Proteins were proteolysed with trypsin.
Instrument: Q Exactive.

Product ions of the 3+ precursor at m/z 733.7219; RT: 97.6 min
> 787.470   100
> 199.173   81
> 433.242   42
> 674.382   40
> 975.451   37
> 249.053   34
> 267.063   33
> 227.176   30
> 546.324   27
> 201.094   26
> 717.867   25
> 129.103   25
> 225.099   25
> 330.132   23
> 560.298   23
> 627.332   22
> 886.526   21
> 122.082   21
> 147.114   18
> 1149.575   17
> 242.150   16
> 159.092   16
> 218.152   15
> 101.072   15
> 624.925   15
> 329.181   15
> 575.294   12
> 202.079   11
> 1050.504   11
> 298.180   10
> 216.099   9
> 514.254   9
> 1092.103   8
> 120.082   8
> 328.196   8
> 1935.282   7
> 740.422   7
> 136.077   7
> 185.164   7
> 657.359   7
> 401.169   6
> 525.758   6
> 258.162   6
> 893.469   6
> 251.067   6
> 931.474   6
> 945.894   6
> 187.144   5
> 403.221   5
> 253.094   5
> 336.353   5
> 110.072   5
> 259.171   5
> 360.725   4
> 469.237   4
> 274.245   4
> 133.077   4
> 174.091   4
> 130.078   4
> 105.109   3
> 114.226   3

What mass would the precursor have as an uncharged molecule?
2198.144 Da, found by subtracting 1.00728 from the m/z and multiplying the difference by 3.

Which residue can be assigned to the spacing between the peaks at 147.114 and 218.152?
A difference of 71.038 is observed; it matches alanine (A), residue mass 71.037.

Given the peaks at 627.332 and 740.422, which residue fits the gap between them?
With a residue mass of 113.084, leucine or isoleucine (L/I) matches the gap of 113.090.

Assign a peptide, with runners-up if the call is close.
1. LIAEEALQDDNTVIQLSQAK | 0.99

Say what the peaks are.
147.114,y1
218.152,y2
433.242,y4
546.324,y5
674.382,y6
787.470,y7
886.526,y8
227.176,b2
627.332,b6
740.422,b7
129.103,y1-H2O
329.181,y3-NH3
657.359,y6-NH3
330.132,internal-AEE
401.169,internal-AEEA
101.072,imm(Q)

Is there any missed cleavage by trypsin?
None.

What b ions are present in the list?
b2, b6 and b7.

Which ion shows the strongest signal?
The m/z 787.470 peak is y7, meaning the last 7 residues (IQLSQAK), charge 1+.